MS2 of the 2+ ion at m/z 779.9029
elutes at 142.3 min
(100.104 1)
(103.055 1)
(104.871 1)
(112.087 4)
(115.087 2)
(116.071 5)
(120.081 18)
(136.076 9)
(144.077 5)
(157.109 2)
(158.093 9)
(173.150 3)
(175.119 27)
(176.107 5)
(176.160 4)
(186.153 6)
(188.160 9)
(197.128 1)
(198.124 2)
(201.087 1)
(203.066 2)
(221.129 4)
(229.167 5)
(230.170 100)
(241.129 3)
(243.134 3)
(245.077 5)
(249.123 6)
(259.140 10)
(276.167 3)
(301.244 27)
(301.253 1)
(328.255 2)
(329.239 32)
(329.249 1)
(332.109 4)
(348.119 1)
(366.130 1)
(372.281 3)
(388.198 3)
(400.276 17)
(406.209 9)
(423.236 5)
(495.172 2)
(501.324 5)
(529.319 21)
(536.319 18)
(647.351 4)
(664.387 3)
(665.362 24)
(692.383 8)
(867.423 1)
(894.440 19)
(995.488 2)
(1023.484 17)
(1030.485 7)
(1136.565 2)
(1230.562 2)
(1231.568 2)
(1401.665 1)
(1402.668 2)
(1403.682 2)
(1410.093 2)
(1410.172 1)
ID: [+229.1629]-VAEYSDEIFTR
P(correct): 0.99
Molecular formula: C67[13C]4H108N15[15N]O23 | Share of listed intensity explained: 86% | Precursor neutral mass: 1557.791 Da
What each peak is:
R-NH3 immonium: 112.087
F immonium: 120.081
Y immonium: 136.076
y(1)-H2O: 157.109
y(1)-NH3: 158.093
y(1): 175.119
internal AE: 201.087
internal SD: 203.066
internal FT-CO: 221.129
whole tag: 230.170
internal EI: 243.134
internal DE: 245.077
internal FT: 249.123
y(2)-NH3: 259.140
y(2): 276.167
a(1): 301.244
b(1): 329.239
internal SDE: 332.109
internal YSD-H2O: 348.119
internal YSD: 366.130
a(2): 372.281
b(2): 400.276
y(3)-NH3: 406.209
y(3): 423.236
internal EYSD: 495.172
a(3): 501.324
b(3): 529.319
y(4): 536.319
y(5)-H2O: 647.351
a(4): 664.387
y(5): 665.362
b(4): 692.383
y(7): 867.423
b(6): 894.440
a(7): 995.488
b(7): 1023.484
y(8): 1030.485
b(8): 1136.565
y(10): 1230.562
y(10) isotope: 1231.568

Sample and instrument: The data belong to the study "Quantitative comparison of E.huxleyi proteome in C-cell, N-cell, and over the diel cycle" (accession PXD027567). The sample derives from Emiliania huxleyi. Digestion: trypsin. Fragmentation was carried out by HCD, with Q Exactive HF as the instrument.